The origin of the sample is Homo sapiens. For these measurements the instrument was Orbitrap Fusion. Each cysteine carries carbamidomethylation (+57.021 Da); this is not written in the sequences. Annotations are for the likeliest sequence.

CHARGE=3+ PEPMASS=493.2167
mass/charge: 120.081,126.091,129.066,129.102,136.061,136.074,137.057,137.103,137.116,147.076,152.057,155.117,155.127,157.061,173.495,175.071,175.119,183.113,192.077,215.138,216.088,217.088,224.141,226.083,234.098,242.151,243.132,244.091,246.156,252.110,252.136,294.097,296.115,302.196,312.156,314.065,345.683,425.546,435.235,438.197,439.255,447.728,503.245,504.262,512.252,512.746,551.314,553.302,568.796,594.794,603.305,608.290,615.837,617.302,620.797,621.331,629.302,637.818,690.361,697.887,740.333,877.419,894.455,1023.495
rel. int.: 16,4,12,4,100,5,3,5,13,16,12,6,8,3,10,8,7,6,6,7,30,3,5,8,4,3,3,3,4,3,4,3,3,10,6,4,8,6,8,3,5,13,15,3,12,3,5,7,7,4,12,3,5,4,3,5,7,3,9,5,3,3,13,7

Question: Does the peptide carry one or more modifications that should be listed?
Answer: Yes, namely phosphorylation on S3 and a heavy SILAC label on K12.

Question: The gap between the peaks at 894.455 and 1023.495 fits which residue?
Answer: The step is 129.040; glutamate (E) has residue mass 129.043 and matches it.

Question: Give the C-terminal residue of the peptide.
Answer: K, that is, lysine.

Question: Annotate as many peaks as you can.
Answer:
155.127: y1
302.196: y2
439.255: y3
553.302: y4
690.361: y5
345.683: y5 2+
894.455: y7
447.728: y7 2+
1023.495: y8
512.252: y8 2+
568.796: y9 2+
175.071: b2
137.116: y1-H2O
877.419: y7-NH3
503.245: y8-H2O 2+
603.305: y10-H3PO4 2+
157.061: b2-H2O
244.091: b3-H3PO4
147.076: a2
120.081: immonium F
512.746: y8 2+ isotope

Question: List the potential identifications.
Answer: SSS[+79.9663]LEGFHNHFK[+8.0142]
ID confidence: 0.90

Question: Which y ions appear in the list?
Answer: y1, y2, y3, y4, y5, y7, y8 and y9.

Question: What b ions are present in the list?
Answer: b2.